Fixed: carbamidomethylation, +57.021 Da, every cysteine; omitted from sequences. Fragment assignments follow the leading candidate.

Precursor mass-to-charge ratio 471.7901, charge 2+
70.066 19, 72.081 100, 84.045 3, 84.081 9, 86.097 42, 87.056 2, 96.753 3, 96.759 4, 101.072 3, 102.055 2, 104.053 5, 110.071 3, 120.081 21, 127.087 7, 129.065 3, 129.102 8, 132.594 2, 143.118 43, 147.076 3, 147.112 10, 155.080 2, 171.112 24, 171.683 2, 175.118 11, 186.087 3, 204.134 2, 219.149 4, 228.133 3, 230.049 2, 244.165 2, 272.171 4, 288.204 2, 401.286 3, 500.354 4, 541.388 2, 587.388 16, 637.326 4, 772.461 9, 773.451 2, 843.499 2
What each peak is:
72.081 immonium V
84.045 immonium Q-NH3
86.097 immonium L/I
101.072 immonium Q
129.065 internal-AG
143.118 a2
171.112 b2
175.118 y1
186.087 internal-GQ
228.133 b3
288.204 y2
401.286 y3
500.354 y4
587.388 y5
772.461 y7
843.499 y8
Best hit: VAGQSVLLR
Estimated confidence: 0.99
Alternative assignments: nothing close
Elemental formula: C41H75N13O12 | Calculated monoisotopic mass: 941.5658 Da | Matched intensity: 69% | Cleavages seen: 8 of 8 | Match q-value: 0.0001 | Source protein: Aspartate--tRNA ligase, cytoplasmic (TRIADDRAFT_56497, B3RYB0) | Observed mass: 941.566 Da

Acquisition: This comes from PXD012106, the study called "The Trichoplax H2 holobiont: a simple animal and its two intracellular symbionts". Organism: Trichoplax sp. H2. Recorded for this sample: material: whole animals. Enzyme: trypsin. Instrument and fragmentation method: Q Exactive, HCD.